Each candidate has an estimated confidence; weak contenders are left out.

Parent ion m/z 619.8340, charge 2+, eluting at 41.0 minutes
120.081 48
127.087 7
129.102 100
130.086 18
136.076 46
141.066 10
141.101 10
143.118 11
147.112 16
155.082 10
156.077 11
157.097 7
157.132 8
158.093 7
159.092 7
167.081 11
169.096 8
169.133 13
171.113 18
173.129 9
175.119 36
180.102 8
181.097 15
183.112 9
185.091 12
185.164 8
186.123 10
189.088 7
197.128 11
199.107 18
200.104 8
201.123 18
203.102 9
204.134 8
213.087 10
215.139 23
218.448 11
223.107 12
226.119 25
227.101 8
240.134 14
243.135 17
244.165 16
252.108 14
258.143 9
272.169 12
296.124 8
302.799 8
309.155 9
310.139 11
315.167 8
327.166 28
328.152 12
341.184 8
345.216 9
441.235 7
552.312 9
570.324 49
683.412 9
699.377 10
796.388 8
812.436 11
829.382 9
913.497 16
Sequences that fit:
- LDPTEIPQTPK (near certain)
Modified residues: none
Molecular formula: C55H91N13O19
Backbone bonds with an ion: 6 of 10
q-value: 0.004
Measured neutral mass: 1237.653 Da
Assigned peaks: y1 147.112, y2 244.165, y3 345.216, y5 570.324, y6 683.412, y8 913.497, y1-H2O 129.102, y1-NH3 130.086, y5-H2O 552.312, a2 201.123

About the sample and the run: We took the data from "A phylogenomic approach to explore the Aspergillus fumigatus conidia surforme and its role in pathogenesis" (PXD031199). Sample conditions: material: conidial surface peptides (trypsin shaving); medium: potato dextrose agar. The sample was digested using trypsin. What were the spectra measured on? Q Exactive HF.